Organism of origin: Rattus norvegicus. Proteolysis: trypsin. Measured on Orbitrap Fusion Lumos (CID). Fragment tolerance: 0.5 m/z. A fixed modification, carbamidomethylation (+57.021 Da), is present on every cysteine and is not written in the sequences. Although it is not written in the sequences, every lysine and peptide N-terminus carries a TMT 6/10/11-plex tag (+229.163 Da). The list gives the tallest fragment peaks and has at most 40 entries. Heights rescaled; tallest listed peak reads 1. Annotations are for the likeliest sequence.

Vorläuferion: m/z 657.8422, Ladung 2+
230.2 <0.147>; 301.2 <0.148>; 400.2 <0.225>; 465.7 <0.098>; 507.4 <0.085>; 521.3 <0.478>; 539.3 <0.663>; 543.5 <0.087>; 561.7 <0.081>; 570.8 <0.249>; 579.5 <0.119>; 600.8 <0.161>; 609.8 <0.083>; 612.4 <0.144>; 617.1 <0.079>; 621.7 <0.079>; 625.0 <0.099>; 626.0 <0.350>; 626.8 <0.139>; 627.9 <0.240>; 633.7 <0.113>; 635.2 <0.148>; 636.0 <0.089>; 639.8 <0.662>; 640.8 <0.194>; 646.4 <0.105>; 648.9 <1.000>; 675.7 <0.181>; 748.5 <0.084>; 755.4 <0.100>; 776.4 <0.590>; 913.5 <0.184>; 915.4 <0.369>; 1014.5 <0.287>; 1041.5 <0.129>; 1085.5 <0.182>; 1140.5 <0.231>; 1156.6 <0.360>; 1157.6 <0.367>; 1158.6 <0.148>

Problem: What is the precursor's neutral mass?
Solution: Neutral mass: 1313.670 Da; formula: (m/z − 1.00728) × 2.

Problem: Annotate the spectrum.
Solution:
539.3 y4
755.4 y6 +SE
915.4 y7 +C
1014.5 y8 +V
301.2 b1 +A
400.2 b2 +V
776.4 b5 +CSE
913.5 b6 +H
1041.5 b7 +Q
521.3 b7^2
1140.5 b8 +V
570.8 b8^2
648.9 precursor-18^2

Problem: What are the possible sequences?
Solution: AVCSEHQVR
Probability: 0.99